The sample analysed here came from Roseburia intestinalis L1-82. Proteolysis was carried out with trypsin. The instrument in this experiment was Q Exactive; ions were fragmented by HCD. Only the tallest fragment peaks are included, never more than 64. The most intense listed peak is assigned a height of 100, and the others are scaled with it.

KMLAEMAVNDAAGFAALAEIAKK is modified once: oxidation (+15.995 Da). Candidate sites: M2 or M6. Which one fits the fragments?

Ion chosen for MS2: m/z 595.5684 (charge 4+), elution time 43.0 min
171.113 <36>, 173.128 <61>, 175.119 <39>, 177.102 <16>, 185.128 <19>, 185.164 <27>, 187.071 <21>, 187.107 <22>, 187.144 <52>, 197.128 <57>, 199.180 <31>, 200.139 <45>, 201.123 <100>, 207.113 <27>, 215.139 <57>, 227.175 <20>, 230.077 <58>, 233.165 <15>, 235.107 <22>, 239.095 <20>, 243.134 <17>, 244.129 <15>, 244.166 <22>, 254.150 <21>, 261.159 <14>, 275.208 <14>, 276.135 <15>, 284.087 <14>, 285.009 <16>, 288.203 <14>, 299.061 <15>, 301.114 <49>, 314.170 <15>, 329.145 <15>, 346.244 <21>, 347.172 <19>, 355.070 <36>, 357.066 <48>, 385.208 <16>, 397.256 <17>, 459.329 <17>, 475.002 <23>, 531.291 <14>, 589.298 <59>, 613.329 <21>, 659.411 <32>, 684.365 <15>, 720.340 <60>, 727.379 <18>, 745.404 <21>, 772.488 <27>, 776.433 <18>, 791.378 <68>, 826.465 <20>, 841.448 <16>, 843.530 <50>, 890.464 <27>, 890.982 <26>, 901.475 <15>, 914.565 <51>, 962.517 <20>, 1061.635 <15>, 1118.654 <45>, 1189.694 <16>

site: M2 | peptide: KM[Oxidation]LAEMAVNDAAGFAALAEIAKK. A modification at M2 accounts for b2 at 276.135 and b5 at 589.298, whereas one at M6 does not.

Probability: 98%
Assigned peaks: b7 (791.378), b6 (720.340), b5 (589.298), y9 (914.565), y8 (843.530), int NDA (301.114), y11 (1118.654), y6 (659.411), y7 (772.488), y3 (346.244), y15++ (745.404), int AAGF (347.172), b7-CH4SO (727.379), y4 (459.329), int ALAE (385.208), y12 (1189.694), y10 (1061.635), int VND (329.145), int LAE (314.170), b2 (276.135), y2 (275.208)